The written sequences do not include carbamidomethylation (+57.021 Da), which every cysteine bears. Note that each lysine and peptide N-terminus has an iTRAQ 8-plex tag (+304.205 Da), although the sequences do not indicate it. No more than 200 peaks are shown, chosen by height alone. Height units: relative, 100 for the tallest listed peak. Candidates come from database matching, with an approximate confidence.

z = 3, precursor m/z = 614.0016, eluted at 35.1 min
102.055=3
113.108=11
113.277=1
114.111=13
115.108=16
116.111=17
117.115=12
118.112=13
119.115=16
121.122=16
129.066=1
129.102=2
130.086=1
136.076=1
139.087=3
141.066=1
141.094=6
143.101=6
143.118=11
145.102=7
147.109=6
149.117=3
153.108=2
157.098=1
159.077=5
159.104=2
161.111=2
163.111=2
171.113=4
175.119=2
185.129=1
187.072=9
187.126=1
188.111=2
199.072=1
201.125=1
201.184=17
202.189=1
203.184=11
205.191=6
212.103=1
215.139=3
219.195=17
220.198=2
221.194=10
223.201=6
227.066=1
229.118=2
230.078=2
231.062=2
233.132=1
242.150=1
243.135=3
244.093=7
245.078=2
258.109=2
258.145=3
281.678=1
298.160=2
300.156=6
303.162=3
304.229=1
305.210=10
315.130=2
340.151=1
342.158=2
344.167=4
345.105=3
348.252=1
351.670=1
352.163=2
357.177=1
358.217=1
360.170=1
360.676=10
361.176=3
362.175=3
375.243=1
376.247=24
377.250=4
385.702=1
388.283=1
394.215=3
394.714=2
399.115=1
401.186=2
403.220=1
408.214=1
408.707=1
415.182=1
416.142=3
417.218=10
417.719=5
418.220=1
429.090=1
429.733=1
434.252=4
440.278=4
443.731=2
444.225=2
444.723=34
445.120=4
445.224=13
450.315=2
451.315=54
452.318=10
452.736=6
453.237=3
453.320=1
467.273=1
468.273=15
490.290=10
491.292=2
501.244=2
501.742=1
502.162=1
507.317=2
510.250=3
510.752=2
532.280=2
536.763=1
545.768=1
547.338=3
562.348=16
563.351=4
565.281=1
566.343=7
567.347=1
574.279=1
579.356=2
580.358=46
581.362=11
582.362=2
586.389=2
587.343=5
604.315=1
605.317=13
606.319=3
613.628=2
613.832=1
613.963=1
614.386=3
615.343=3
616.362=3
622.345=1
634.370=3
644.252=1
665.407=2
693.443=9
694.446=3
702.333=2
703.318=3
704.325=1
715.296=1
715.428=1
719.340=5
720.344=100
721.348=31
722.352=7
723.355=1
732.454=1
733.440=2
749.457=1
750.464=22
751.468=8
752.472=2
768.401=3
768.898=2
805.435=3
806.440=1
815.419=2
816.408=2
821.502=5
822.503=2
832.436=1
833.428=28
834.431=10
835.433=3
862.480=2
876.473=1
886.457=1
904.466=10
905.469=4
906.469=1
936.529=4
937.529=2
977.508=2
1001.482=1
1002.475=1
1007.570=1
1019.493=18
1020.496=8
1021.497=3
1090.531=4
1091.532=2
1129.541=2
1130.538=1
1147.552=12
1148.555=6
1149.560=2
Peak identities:
451.315 → y1+ +K
580.358 → y2+ +E
693.443 → y3+ +L
750.464 → y4+ +G
821.502 → y5+ +A
936.529 → y6+ +D
1007.570 → y7+ +A
376.247 → b1+ +A
490.290 → b2+ +N
605.317 → b3+ +D
720.344 → b4+ +D
833.428 → b5+ +L
904.466 → b6+ +A
1019.493 → b7+ +D
1090.531 → b8+ +A
1147.552 → b9+ +G
562.348 → y2-H2O+
281.678 → y2-H2O++
732.454 → y4-H2O+
733.440 → y4-NH3+
702.333 → b4-H2O+
703.318 → b4-NH3+
815.419 → b5-H2O+
816.408 → b5-NH3+
886.457 → b6-H2O+
1001.482 → b7-H2O+
1129.541 → b9-H2O+
348.252 → a1+
805.435 → a5+
876.473 → a6+
129.066 → int. AG
143.118 → int. GL-CO
159.077 → int. AD-CO
171.113 → int. GL
185.129 → int. LA
187.072 → int. AD
201.125 → int. DL-CO
215.139 → int. LE-CO
229.118 → int. DL
230.078 → int. ND
231.062 → int. DD
242.150 → int. AGL
243.135 → int. LE
244.093 → int. DAG
258.109 → int. ADA
300.156 → int. DLA
315.130 → int. ADAG
345.105 → int. NDD
357.177 → int. DAGL
415.182 → int. DDLA
102.055 → immonium E
305.210 → cleaved tag
113.108 → reporter
114.111 → reporter
115.108 → reporter
116.111 → reporter
117.115 → reporter
118.112 → reporter
119.115 → reporter
121.122 → reporter
377.250 → b1+ isotope
452.318 → y1+ isotope
453.320 → y1+ 2nd isotope
491.292 → b2+ isotope
563.351 → y2-H2O+ isotope
581.362 → y2+ isotope
582.362 → y2+ 2nd isotope
606.319 → b3+ isotope
694.446 → y3+ isotope
704.325 → b4-NH3+ isotope
721.348 → b4+ isotope
722.352 → b4+ 2nd isotope
723.355 → b4+ 3rd isotope
751.468 → y4+ isotope
752.472 → y4+ 2nd isotope
806.440 → a5+ isotope
822.503 → y5+ isotope
834.431 → b5+ isotope
835.433 → b5+ 2nd isotope
905.469 → b6+ isotope
906.469 → b6+ 2nd isotope
937.529 → y6+ isotope
1002.475 → b7-H2O+ isotope
1020.496 → b7+ isotope
1021.497 → b7+ 2nd isotope
1091.532 → b8+ isotope
1130.538 → b9-H2O+ isotope
1148.555 → b9+ isotope
1149.560 → b9+ 2nd isotope
Top candidate: ANDDLADAGLEK
Estimated confidence: 0.99
Modifications: only the fixed ones; Precursor error: -0.3 ppm; Share of listed intensity explained: 67%; Bond coverage: 11 of 11; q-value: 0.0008

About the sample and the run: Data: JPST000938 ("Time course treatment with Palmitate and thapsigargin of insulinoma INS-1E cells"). Sample organism: Rattus rattus. Recorded for this sample: material: INS-1E insulinoma cells; strain: INS-1E. Peptides were generated by digestion with trypsin. The instrument was LTQ Orbitrap Velos, and the fragmentation method was HCD.